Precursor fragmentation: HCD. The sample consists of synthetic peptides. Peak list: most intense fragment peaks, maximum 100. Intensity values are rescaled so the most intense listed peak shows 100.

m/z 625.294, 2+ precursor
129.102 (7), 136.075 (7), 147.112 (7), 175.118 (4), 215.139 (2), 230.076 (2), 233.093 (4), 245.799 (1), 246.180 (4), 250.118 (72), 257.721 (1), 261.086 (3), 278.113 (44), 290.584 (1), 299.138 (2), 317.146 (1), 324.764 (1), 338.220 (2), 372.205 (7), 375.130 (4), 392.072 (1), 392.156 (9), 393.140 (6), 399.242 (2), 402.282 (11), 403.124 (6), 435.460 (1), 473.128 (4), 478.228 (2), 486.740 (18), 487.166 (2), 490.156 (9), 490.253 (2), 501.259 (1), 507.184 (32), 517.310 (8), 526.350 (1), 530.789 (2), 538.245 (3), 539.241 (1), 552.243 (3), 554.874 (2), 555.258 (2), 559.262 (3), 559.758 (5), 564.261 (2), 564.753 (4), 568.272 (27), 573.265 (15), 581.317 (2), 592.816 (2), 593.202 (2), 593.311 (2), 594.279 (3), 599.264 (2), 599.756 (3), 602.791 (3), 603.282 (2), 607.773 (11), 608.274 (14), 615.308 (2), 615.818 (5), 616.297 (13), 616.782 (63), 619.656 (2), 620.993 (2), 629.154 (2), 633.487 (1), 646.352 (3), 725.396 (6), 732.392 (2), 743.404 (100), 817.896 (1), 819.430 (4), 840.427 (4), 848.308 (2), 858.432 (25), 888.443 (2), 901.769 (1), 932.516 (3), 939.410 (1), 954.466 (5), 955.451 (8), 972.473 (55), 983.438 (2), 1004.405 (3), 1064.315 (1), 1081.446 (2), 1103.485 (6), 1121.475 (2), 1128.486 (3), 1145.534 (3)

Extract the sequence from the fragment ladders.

Precursor m/z 625.294, charge 2+, neutral mass 1248.573 Da.

y ladder, starting at 19.018 for water plus a proton, read from the C-terminus:
y1 147.112: +128.094 = K
y2 246.180: +99.068 = V
y3 402.282: +156.102 = R
y4 517.310: +115.028 = D
y5 646.352: +129.042 = E
y6 743.404: +97.052 = P
y7 858.432: +115.028 = D
y8 972.473: +114.041 = N
Spacing between the final y ion and MH+: 277.11 = possibly N + Y

b series, read from the N-terminus, starting from a proton (1.007):
b2 278.113: +277.106 = possibly N + Y
b3 392.156: +114.043 = N
b4 507.184: +115.028 = D
b? 848.308: +341.124 = residues left unassigned
b? 1004.405: +156.097 = R
From the end of the b ladder to the whole peptide (MH+, less water): 227.17 = possibly K + V

What the steps support is <gap 277.106>NDPEDRVK; they leave the rest open.

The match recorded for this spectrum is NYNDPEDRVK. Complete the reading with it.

277.106 = NY (calculated 277.106)
Calculated mass 1248.573 Da; observed 1248.573 Da.

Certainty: secure
Fragment assignments: 147.112 (y1), 246.180 (y2), 402.282 (y3), 517.310 (y4), 646.352 (y5), 743.404 (y6), 372.205 (y6²⁺), 858.432 (y7), 972.473 (y8), 486.740 (y8²⁺), 568.272 (y9²⁺), 278.113 (b2), 392.156 (b3), 507.184 (b4), 848.308 (b7), 1004.405 (b8), 552.243 (b9²⁺), 129.102 (y1-H2O), 725.396 (y6-H2O), 840.427 (y7-H2O), 954.466 (y8-H2O), 955.451 (y8-NH3), 478.228 (y8-NH3²⁺), 559.262 (y9-H2O²⁺), 559.758 (y9-NH3²⁺), 261.086 (b2-NH3), 375.130 (b3-NH3), 490.156 (b4-NH3), 250.118 (a2), 616.782 (p-NH3²⁺), 230.076 (int(ND)), 393.140 (int(YND)), 136.075 (imm. Y)